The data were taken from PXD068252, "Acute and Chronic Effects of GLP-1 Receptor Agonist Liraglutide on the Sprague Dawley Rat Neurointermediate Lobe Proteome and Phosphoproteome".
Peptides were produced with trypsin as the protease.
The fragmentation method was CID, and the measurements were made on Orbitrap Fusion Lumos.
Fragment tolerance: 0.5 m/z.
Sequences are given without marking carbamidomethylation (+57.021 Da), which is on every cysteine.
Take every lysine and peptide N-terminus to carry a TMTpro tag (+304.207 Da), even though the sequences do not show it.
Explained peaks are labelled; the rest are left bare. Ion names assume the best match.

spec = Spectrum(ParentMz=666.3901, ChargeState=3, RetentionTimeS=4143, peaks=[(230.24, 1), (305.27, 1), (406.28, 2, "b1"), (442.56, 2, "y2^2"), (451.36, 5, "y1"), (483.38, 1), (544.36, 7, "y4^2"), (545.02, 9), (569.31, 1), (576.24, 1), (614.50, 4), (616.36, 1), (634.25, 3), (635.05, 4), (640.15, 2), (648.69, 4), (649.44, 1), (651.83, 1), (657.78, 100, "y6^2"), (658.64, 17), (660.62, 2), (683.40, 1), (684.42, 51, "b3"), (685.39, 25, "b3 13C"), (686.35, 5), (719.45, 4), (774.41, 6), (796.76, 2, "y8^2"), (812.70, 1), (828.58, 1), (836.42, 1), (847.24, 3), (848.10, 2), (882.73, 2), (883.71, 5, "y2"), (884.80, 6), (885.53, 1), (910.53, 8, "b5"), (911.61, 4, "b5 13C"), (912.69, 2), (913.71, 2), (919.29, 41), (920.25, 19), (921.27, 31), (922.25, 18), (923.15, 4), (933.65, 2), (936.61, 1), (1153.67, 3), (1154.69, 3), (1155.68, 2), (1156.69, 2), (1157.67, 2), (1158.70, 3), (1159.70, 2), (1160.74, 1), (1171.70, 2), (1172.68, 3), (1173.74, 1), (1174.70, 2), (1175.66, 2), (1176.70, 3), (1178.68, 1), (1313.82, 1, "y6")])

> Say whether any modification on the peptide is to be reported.
No modification to report.

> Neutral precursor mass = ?
1996.148 Da [(m/z − 1.00728) × 3].

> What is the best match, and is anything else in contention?
TYDPEGFKK
Estimated confidence: 99%

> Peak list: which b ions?
b1, b3 and b5.

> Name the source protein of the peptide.
Diphosphoinositol polyphosphate phosphohydrolase 3-alpha (Nudt11, D3ZYH3), residues 10 to 18.

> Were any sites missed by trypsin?
The enzyme failed to cut after K8, giving a count of 1.

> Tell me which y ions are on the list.
y1, y2, y4, y6 and y8.